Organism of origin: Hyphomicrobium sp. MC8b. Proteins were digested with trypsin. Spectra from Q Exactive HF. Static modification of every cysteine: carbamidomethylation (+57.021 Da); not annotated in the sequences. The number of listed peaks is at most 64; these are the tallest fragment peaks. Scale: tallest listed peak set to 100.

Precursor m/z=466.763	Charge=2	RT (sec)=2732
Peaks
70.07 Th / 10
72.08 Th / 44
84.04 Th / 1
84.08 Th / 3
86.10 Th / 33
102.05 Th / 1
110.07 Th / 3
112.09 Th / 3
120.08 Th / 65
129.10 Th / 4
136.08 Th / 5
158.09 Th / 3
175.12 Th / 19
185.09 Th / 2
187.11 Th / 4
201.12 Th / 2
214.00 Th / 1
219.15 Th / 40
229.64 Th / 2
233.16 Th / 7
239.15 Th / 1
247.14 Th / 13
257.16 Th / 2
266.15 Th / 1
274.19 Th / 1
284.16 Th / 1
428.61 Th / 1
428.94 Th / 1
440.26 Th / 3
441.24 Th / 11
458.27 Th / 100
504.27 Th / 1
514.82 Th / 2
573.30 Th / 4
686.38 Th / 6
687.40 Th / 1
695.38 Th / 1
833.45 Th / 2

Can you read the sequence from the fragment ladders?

The precursor's neutral mass is 931.511 Da, given m/z 466.763 and charge 2+.

From the C-terminus, the y series, with water plus one proton (19.018) as its origin:
y1 175.12: +156.10 = R
y2 274.19: +99.07 = V
y4 458.27: +184.08 = a gap that fits P + S (order open)
y5 573.30: +115.03 = D
y6 686.38: +113.08 = L/I
y7 833.45: +147.07 = F
Taking the last y ion from MH+ leaves 99.07 = V

Sequence with mass gaps: VFLD<gap 184.08>VR. L stands for leucine or isoleucine, which have the same mass.

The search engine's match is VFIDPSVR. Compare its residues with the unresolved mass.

Gap 184.08 -> PS (184.085)
Peptide mass: 931.513 Da (calculated).

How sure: very strong, 99%
Marked peaks:
m/z 175.12: y1
m/z 274.19: y2
m/z 458.27: y4
m/z 229.64: y4 2+
m/z 573.30: y5
m/z 686.38: y6
m/z 833.45: y7
m/z 247.14: b2
m/z 158.09: y1-NH3
m/z 257.16: y2-NH3
m/z 440.26: y4-H2O
m/z 441.24: y4-NH3
m/z 219.15: a2
m/z 185.09: internal PS
m/z 187.11: internal SV
m/z 266.15: internal PSV-H2O
m/z 284.16: internal PSV
m/z 70.07: imm(P)
m/z 72.08: imm(V)
m/z 86.10: imm(L/I)
m/z 112.09: imm(R-NH3)
m/z 120.08: imm(F)